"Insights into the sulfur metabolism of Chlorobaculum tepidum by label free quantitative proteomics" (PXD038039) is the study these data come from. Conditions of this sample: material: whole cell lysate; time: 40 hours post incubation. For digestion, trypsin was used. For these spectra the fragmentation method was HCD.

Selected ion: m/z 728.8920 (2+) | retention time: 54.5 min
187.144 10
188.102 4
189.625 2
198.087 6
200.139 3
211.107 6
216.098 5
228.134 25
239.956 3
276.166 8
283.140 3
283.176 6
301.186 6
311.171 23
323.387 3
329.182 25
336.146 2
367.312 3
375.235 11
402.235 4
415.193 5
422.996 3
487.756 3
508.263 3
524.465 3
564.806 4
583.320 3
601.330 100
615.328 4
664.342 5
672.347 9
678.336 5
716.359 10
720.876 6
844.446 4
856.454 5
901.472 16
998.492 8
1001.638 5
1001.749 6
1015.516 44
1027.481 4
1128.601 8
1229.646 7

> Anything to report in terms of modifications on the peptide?
No, nothing to report.

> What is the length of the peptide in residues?
Length: 13 residues.

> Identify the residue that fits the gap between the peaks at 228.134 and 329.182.
The gap equals 101.048 and corresponds to threonine (T), which has a residue mass of 101.048.

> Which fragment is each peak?
276.166: y2 | 375.235: y3 | 601.330: y5 | 716.359: y6 | 844.446: y7 | 901.472: y8 | 1015.516: y9 | 508.263: y9^2 | 1128.601: y10 | 564.806: y10^2 | 1229.646: y11 | 615.328: y11^2 | 672.347: y12^2 | 228.134: b2 | 329.182: b3 | 856.454: b8 | 583.320: y5-H2O | 998.492: y9-NH3 | 211.107: b2-NH3 | 311.171: b3-H2O | 200.139: a2 | 301.186: a3 | 188.102: int NT-CO | 198.087: int NT-H2O | 216.098: int NT | 415.193: int NGKD

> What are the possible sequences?
1) INTINGKDPEVTR (99%)